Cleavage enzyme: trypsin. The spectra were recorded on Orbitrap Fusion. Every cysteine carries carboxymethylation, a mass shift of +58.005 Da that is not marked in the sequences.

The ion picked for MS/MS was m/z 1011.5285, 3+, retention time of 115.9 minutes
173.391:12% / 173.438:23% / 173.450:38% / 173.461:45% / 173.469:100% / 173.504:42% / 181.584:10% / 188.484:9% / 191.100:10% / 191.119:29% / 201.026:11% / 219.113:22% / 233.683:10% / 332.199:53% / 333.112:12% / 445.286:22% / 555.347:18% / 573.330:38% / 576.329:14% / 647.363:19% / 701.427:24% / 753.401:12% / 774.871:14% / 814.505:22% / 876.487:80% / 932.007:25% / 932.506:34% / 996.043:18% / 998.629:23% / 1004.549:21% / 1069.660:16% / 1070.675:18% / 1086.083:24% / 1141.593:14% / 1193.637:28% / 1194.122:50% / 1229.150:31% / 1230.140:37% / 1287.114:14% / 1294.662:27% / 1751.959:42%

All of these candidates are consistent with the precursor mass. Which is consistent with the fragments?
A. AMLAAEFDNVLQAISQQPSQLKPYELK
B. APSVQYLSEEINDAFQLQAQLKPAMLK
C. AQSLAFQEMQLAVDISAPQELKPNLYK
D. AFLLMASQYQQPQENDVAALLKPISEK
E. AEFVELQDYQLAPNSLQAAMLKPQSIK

D

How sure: confident, 99%
Annotated peaks: 573.330 -> y5, 701.427 -> y6, 814.505 -> y7, 998.629 -> y9, 1069.660 -> y10, 1751.959 -> y16, 876.487 -> y16++, 1004.549 -> y18++, 1086.083 -> y19++, 1193.637 -> y21++, 1229.150 -> y22++, 1294.662 -> y23++, 219.113 -> b2, 332.199 -> b3, 445.286 -> b4, 576.329 -> b5, 647.363 -> b6, 932.007 -> y17-NH3++, 996.043 -> y18-NH3++, 1141.593 -> y20-NH3++, 191.119 -> a2, 932.506 -> y17-NH3++ iso1